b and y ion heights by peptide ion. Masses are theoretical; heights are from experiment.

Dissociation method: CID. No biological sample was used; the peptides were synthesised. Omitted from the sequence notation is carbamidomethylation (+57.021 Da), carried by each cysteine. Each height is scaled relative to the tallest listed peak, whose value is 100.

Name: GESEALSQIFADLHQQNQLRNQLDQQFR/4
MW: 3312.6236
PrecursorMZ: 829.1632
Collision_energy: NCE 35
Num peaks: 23
474.183 1 b5
578.305 2 y4
587.267 3 b6
651.665 3 y15^3
689.359 6 y16^3
727.702 5 y17^3
751.381 11 y18^3
800.404 22 y19^3
802.358 1 b8
838.098 3 y20^3
880.784 9 y21^3
908.464 2 y14^2
909.795 100 y22^3
915.442 2 b9
947.490 68 y23^3
971.169 56 y24^3
976.994 2 y15^2
1014.183 16 y25^3
1033.536 2 y16^2
1043.194 26 y26^3
1091.049 1 y17^2
1126.568 2 y18^2
1200.102 2 y19^2

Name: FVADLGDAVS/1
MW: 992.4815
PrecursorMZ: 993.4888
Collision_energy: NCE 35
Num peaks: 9
433.208 1 b4
546.292 2 b5
561.288 2 y6
603.314 5 b6
676.315 2 y7
718.341 7 b7
747.352 2 y8
789.378 28 b8
888.446 100 b9

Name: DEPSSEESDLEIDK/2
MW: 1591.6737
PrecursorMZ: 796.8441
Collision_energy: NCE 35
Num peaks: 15
375.224 2 y3
504.266 2 y4
617.350 2 y5
674.809 100 y12^2
732.377 2 y6
774.279 4 b7
819.409 3 y7
948.452 5 y8
1077.495 3 y9
1089.422 1 b10
1164.527 3 y10
1218.464 2 b11
1251.559 1 y11
1331.548 2 b12
1348.611 3 y12

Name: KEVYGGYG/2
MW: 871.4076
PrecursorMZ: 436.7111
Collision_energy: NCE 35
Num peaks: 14
239.103 30 y2
258.145 4 b2
296.124 6 y3
317.663 1 b6^2
353.146 39 y4
357.213 67 b3
399.195 94 b7^2
516.209 75 y5
520.277 63 b4
577.298 13 b5
615.277 11 y6
634.320 100 b6
744.320 2 y7
797.383 62 b7

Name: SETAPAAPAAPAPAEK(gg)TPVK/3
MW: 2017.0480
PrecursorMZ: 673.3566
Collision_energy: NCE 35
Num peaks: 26
217.082 4 b2
318.130 6 b3
343.234 4 y3
343.713 2 y5^2
389.167 8 b4
408.235 1 y6^2
444.282 1 y4
492.280 14 y8^2
557.257 2 b6
576.325 10 y10^2
611.843 3 y11^2
628.294 7 b7
647.362 4 y12^2
686.420 1 y5
695.888 29 y13^2
731.407 7 y14^2
766.925 3 y15^2
815.462 100 y6
838.418 8 b17^2
850.970 12 y17^2
867.421 1 b10
886.499 2 y7
901.494 22 y18^2
936.479 2 b19^2
983.552 4 y8
1151.642 2 y10

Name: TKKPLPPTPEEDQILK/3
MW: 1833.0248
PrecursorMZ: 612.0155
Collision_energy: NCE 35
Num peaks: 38
228.152 1 b4^2
230.150 11 b2
260.197 4 y2
284.694 1 b5^2
308.687 2 y5^2
333.221 10 b6^2
358.245 4 b3
373.281 7 y3
381.747 7 b7^2
432.271 34 b8^2
437.729 5 y7^2
455.298 2 b4
480.797 4 b9^2
486.256 100 y8^2
501.340 9 y4
536.780 6 y9^2
545.319 14 b10^2
568.382 30 b5
585.306 8 y10^2
616.366 1 y5
633.832 35 y11^2
665.434 3 b6
667.354 2 b12^2
690.374 4 y12^2
731.383 6 b13^2
738.901 14 y13^2
745.409 7 y6
762.487 3 b7
787.925 6 b14^2
802.948 24 y14^2
844.467 11 b15^2
863.535 32 b8
866.996 4 y15^2
874.452 5 y7
960.588 2 b9
971.504 40 y8
1072.552 2 y9
1169.605 4 y10

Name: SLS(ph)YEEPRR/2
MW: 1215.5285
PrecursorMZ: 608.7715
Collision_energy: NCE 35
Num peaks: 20
175.119 8 y1
201.123 6 b2
279.161 6 y4^2
331.220 2 y2
343.683 3 y5^2
368.122 3 b3
425.214 61 y6^2
428.273 100 y3
508.714 68 y7^2
521.716 10 b8^2
531.185 6 b4
557.315 25 y4
565.255 9 y8^2
660.228 7 b5
686.358 11 y5
789.270 7 b6
849.421 12 y6
1016.420 6 y7
1042.424 8 b8
1129.504 2 y8

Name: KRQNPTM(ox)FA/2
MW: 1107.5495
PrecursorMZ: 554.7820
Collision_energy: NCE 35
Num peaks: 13
237.123 24 y2
363.206 5 b6^2
384.159 14 y3
413.262 5 b3
436.724 62 b7^2
485.206 10 y4
510.258 100 b8^2
527.305 62 b4
582.259 33 y5
624.358 5 b5
725.405 14 b6
872.441 14 b7
980.462 10 y8